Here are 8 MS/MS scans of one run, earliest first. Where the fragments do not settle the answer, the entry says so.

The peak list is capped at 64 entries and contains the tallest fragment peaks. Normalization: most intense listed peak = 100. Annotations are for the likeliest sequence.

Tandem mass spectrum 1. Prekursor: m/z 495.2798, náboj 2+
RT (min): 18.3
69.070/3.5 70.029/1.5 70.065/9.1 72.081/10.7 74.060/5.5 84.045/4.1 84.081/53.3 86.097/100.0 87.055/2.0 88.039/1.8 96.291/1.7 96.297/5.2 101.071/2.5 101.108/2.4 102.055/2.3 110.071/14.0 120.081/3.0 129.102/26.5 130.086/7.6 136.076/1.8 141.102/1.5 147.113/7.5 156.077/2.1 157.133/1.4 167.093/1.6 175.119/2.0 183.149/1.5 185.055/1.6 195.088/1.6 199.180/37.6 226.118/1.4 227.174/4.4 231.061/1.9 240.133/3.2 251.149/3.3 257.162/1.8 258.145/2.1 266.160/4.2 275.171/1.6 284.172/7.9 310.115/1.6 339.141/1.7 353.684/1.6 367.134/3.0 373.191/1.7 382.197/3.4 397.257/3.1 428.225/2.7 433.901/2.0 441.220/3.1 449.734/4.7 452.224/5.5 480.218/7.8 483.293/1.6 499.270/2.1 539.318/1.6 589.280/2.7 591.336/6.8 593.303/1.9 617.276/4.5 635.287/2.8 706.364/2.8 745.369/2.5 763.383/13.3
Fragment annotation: 147.11 [y1]; 284.17 [y2]; 397.26 [y3]; 591.34 [y5]; 706.36 [y6]; 353.68 [y6^2+]; 763.38 [y7]; 382.20 [y7^2+]; 227.17 [b2]; 593.30 [b6]; 129.10 [y1-18]; 130.09 [y1-17]; 266.16 [y2-18]; 199.18 [a2]; 167.09 [internal GH-28]; 195.09 [internal GH]; 251.15 [internal HL]; 310.12 [internal N(deam)GH]; 367.13 [internal GN(deam)GH]; 84.08 [Imm-K-17]; 86.10 [Imm-L/I]; 101.11 [Imm-K]; 110.07 [Imm-H]
Peptide: IIGN(deam)GHLHK (0.99)
Calculated mass: 988.5454 Da

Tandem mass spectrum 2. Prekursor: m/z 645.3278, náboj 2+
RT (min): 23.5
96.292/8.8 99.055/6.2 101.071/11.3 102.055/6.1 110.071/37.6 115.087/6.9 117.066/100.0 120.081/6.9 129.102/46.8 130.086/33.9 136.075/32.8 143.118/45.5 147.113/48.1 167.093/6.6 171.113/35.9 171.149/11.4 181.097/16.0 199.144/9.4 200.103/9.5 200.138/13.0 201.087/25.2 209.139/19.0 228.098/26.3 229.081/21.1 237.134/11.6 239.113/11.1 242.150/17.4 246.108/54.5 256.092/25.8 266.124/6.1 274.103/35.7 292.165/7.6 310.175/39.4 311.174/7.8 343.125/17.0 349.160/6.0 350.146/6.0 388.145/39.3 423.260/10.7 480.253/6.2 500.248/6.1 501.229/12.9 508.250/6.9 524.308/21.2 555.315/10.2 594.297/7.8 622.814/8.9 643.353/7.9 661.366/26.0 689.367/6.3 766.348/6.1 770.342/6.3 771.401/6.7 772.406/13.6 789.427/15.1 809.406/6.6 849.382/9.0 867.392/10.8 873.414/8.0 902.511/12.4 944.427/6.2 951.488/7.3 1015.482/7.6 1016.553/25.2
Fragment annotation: 147.11 [y1]; 310.18 [y2]; 423.26 [y3]; 524.31 [y4]; 661.37 [y5]; 789.43 [y6]; 902.51 [y7]; 1016.55 [y8]; 274.10 [b2]; 388.15 [b3]; 501.23 [b4]; 766.35 [b6]; 867.39 [b7]; 129.10 [y1-18]; 130.09 [y1-17]; 292.17 [y2-18]; 643.35 [y5-18]; 772.41 [y6-17]; 256.09 [b2-18]; 849.38 [b7-18]; 117.07 [a1]; 246.11 [a2]; 239.11 [internal HT]; 242.15 [internal IQ]; 266.12 [internal QH]; 480.25 [internal IQHT]; 101.07 [Imm-Q]; 102.06 [Imm-E]; 110.07 [Imm-H]; 136.08 [Imm-Y]
Peptide: (cam)-SENIQHTLYK (0.75); else other (0.25)

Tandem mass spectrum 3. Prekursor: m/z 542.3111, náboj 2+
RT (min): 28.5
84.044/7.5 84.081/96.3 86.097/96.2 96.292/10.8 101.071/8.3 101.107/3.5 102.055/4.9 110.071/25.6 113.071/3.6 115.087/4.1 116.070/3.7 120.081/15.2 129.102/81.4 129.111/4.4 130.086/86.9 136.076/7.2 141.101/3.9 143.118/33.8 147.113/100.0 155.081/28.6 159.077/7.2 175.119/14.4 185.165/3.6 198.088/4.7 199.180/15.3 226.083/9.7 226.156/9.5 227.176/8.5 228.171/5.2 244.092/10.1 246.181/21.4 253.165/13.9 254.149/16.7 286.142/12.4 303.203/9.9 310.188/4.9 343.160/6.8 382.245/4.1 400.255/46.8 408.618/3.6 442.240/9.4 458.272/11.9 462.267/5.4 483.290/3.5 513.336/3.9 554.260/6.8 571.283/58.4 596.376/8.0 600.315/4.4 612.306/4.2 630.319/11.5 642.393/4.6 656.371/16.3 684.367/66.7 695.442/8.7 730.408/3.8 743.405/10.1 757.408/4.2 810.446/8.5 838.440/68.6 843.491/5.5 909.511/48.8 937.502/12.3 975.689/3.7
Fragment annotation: 147.11 [y1]; 246.18 [y2]; 303.20 [y3]; 400.26 [y4]; 513.34 [y5]; 757.41 [y7]; 442.24 [b3]; 571.28 [b4]; 286.14 [b4^2+]; 684.37 [b5]; 838.44 [b7]; 937.50 [b8]; 129.10 [y1-18]; 130.09 [y1-17]; 228.17 [y2-18]; 382.25 [y4-18]; 310.19 [b2-17]; 554.26 [b4-17]; 143.12 [a1]; 656.37 [a5]; 810.45 [a7]; 909.51 [a8]; 155.08 [internal PG]; 254.15 [internal PGV]; 84.04 [Imm-E-18]; 84.08 [Imm-K-17]; 86.10 [Imm-L/I]; 101.11 [Imm-K]; 102.06 [Imm-E]
Peptide: (cam)-LRDELPGVK (0.75); else other (0.25)

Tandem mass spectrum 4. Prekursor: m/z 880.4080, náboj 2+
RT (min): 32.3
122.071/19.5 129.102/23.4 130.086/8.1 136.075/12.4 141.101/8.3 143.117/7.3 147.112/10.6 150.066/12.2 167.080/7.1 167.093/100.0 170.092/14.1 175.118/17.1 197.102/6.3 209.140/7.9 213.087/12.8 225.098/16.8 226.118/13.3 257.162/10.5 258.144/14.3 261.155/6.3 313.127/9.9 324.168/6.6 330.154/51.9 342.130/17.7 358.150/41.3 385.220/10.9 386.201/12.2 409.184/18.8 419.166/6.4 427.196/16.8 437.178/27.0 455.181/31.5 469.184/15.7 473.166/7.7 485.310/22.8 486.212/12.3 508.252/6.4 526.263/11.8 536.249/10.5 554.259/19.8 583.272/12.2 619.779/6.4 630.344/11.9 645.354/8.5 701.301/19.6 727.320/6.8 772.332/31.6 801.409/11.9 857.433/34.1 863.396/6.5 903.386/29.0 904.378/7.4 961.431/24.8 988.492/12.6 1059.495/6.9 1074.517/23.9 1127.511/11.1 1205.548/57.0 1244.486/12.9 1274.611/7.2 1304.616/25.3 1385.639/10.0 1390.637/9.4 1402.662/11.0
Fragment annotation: 147.11 [y1]; 645.35 [y5]; 857.43 [y7]; 988.49 [y8]; 1059.50 [y9]; 1274.61 [y12]; 1402.66 [y13]; 358.15 [b2]; 486.21 [b3]; 701.30 [b6]; 772.33 [b7]; 903.39 [b8]; 1244.49 [b11]; 129.10 [y1-18]; 130.09 [y1-17]; 257.16 [y2-18]; 258.14 [y2-17]; 385.22 [y3-18]; 386.20 [y3-17]; 1385.64 [y13-17]; 469.18 [b3-17]; 167.09 [a1]; 330.15 [a2]; 213.09 [internal PD]; 342.13 [internal PDE]; 473.17 [internal MPDE]; 583.27 [internal PDELQ]; 136.08 [Imm-Y]
Peptide: H(cam)YQSGAAMPDELQQK (0.45); else (cam)-HYQSGAAMPDELQQK (0.25); else other (0.30)

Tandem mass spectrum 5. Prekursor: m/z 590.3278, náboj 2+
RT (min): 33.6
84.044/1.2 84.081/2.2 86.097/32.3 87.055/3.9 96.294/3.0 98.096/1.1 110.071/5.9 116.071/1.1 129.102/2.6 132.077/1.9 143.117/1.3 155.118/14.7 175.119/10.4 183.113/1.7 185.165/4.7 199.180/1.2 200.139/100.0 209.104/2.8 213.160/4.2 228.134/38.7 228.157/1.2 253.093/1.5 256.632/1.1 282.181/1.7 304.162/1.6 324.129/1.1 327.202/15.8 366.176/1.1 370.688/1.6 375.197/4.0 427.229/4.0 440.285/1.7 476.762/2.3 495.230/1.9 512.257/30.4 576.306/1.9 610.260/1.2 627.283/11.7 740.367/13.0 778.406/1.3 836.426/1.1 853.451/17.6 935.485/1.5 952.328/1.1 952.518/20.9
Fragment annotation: 175.12 [y1]; 304.16 [y2]; 375.20 [y3]; 512.26 [y4]; 627.28 [y5]; 740.37 [y6]; 370.69 [y6^2+]; 853.45 [y7]; 427.23 [y7^2+]; 952.52 [y8]; 476.76 [y8^2+]; 228.13 [b2]; 327.20 [b3]; 440.29 [b4]; 495.23 [y4-17]; 610.26 [y5-17]; 836.43 [y7-17]; 935.49 [y8-17]; 87.06 [a1]; 200.14 [a2]; 185.17 [internal IV-28]; 209.10 [internal HA]; 213.16 [internal IV]; 253.09 [internal DH]; 324.13 [internal DHA]; 366.18 [internal LDH]; 84.04 [Imm-E-18]; 86.10 [Imm-L/I]; 110.07 [Imm-H]
Peptide: (cam)-GIVLLDHAER (0.70); else other (0.30)

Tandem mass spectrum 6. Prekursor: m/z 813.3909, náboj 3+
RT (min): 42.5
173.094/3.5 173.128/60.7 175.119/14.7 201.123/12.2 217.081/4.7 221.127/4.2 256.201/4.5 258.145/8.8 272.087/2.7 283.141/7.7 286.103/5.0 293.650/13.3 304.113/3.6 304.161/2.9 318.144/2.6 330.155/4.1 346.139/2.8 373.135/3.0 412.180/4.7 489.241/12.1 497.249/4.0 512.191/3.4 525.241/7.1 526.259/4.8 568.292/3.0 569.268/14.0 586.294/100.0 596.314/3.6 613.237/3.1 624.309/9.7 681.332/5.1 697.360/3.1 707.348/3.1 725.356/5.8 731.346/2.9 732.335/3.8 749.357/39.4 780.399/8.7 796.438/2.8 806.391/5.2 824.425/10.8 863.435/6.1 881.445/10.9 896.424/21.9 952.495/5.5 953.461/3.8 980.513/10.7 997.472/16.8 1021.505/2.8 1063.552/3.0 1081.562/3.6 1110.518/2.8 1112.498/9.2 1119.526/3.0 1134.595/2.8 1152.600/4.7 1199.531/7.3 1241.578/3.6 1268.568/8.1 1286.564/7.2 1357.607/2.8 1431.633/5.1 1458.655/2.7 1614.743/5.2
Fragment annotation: 175.12 [y1]; 304.16 [y2]; 489.24 [y4]; 586.29 [y5]; 293.65 [y5^2+]; 749.36 [y6]; 896.42 [y7]; 997.47 [y8]; 1112.50 [y9]; 1199.53 [y10]; 1286.56 [y11]; 1357.61 [y12]; 1458.66 [y13]; 1614.74 [y15]; 1119.53 [y21^2+]; 201.12 [b2]; 258.15 [b3]; 725.36 [b7]; 824.43 [b8]; 881.45 [b9]; 980.51 [b10]; 1081.56 [b11]; 1152.60 [b12]; 569.27 [y5-17]; 731.35 [y6-18]; 732.34 [y6-17]; 1110.52 [y21-18^2+]; 707.35 [b7-18]; 863.44 [b9-18]; 1063.55 [b11-18]; 1134.60 [b12-18]; 173.13 [a2]; 697.36 [a7]; 173.09 [internal AT]; 217.08 [internal DT]; 283.14 [internal PGQ]; 286.10 [internal SDT-18]; 304.11 [internal SDT]; 318.14 [internal YPG]; 412.18 [internal PGQE]
Peptide: SIGATTH(cam)VGVTASSDTFYPGQER (0.70); else other (0.30)

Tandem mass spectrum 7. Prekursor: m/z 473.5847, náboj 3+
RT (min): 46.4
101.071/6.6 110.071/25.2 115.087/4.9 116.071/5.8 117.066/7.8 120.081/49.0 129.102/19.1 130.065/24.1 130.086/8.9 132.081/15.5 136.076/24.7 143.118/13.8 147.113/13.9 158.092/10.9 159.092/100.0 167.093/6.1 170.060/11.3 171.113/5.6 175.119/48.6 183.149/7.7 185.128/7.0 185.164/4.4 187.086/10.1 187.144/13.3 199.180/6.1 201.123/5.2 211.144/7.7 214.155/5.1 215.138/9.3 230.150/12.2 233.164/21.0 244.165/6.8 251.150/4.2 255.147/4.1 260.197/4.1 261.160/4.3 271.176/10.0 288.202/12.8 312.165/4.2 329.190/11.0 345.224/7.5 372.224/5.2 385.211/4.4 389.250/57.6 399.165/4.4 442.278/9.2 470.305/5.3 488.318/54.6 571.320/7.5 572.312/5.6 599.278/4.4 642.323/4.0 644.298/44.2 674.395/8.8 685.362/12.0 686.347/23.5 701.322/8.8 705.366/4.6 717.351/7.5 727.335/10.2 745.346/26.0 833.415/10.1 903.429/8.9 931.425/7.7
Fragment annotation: 175.12 [y1]; 288.20 [y2]; 389.25 [y3]; 488.32 [y4]; 674.40 [y5]; 644.30 [b5]; 745.35 [b6]; 931.43 [b7]; 158.09 [y1-17]; 271.18 [y2-17]; 372.22 [y3-17]; 470.31 [y4-18]; 329.19 [y5-17^2+]; 727.34 [b6-18]; 117.07 [a1]; 230.15 [a2]; 717.35 [a6]; 903.43 [a7]; 187.14 [internal TL-28]; 201.12 [internal VT]; 215.14 [internal TL]; 159.09 [Imm-W]
Peptide: (cam)-SLRDDTWVTLR (0.55); else SLRDD(cam)TWVTLR (0.05); else SLRD(cam)DTWVTLR (0.05); else other (0.35)

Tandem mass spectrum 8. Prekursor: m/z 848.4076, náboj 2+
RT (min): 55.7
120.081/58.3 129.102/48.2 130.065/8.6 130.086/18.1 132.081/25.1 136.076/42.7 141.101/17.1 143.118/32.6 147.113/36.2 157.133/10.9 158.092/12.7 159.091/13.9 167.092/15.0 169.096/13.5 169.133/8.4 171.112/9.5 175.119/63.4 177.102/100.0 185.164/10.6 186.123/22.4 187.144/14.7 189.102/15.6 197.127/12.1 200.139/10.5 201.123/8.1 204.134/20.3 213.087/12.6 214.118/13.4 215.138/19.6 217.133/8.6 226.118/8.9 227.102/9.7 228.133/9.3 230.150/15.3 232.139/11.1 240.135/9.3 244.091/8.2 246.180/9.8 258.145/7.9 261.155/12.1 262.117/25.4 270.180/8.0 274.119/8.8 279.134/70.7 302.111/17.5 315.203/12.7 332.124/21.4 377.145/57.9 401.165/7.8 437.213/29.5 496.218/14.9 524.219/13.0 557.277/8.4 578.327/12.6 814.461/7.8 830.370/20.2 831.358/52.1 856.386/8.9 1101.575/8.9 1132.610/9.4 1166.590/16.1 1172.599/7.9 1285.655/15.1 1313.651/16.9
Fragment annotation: 147.11 [y1]; 246.18 [y2]; 578.33 [y5]; 814.46 [y7]; 1101.58 [y10]; 1172.60 [y11]; 262.12 [b2]; 377.15 [b3]; 524.22 [b4]; 129.10 [y1-18]; 130.09 [y1-17]; 177.10 [a1]; 496.22 [a4]; 120.08 [Imm-F]
Peptide: (cam)-FGDFAATDHVNFAVK (0.75); else other (0.25)

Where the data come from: The sample analysed here came from Escherichia coli. Enzyme: trypsin. The mass spectrometer used was Q Exactive, with HCD as the fragmentation method.